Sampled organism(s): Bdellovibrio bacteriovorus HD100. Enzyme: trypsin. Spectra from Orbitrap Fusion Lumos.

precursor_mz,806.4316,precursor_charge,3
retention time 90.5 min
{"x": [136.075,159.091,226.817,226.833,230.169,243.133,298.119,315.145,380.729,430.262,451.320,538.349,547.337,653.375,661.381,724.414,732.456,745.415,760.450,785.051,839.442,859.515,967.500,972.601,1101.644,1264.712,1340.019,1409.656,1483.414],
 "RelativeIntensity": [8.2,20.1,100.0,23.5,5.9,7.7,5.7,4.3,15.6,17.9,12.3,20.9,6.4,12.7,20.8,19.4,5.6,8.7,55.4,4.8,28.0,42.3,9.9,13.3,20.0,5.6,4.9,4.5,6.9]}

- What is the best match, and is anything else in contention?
  (tmtpro)-IENVVLEYWQDADSK(tmtpro) (99%)

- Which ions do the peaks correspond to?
  451.320 (y1) | 538.349 (y2) | 653.375 (y3) | 724.414 (y4) | 839.442 (y5) | 967.500 (y6) | 547.337 (b2) | 661.381 (b3) | 760.450 (b4) | 859.515 (b5) | 972.601 (b6) | 1101.644 (b7) | 1264.712 (b8) | 732.456 (a4) | 243.133 (int LE) | 315.145 (int WQ) | 136.075 (immonium Y) | 159.091 (immonium W)

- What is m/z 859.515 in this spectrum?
  m/z 859.515 is assigned as b5, that is, the first 5 residues (IENVV), charge 1+.

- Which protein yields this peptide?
  Dys protein (dys, Q6MKN9), residues 125 to 139.